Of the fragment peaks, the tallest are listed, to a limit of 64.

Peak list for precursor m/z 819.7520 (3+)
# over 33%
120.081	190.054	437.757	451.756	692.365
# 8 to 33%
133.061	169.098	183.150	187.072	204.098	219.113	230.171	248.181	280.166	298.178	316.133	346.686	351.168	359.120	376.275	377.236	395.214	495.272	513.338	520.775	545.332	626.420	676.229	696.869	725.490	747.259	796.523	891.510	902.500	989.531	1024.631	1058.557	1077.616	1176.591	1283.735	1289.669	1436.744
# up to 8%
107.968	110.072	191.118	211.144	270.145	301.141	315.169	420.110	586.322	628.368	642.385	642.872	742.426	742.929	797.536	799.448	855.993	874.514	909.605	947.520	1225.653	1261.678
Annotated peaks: y1 (376.275), y2 (513.338), y3 (626.420), y4 (725.490), y5 (796.523), y6 (909.605), y7 (1024.631), y9 (1283.735), y11++ (742.426), y12++ (799.448), y13++ (855.993), y14++ (891.510), b1 (190.054), b3 (420.110), b5 (676.229), b6 (747.259), int. LNS (315.169), int. DDQ (359.120), immonium H (110.072), cleaved tag (230.171), y11++ isotope (742.929)
Assignment: [Acetyl]-M[Oxidation]DDQQALNSIMQDLAVLHK[TMT6plex] (0.99)
Mods: acetylation on the N-terminus, oxidation on M1 and a TMT 6/10/11-plex tag on K19
Mass error: +4.0 ppm
Intensity explained: 26%
Bonds covered: 14 of 18
Protein: mitogen-activated protein kinase kinase kinase (Map3k2, F1M9D0)
Position in protein: 1-19
Taxon: Rattus norvegicus
Order not fixed by the main ion series: S9-I10, M11-Q12

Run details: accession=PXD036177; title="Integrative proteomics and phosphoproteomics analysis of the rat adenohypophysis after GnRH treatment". The specimen is from Rattus norvegicus. The sample: material: adenohypophysis; multiplexed conditions: negative control and GnRH (gonadorelin) treated. Cleavage enzyme: trypsin. Recorded with HCD fragmentation (instrument: Q Exactive HF).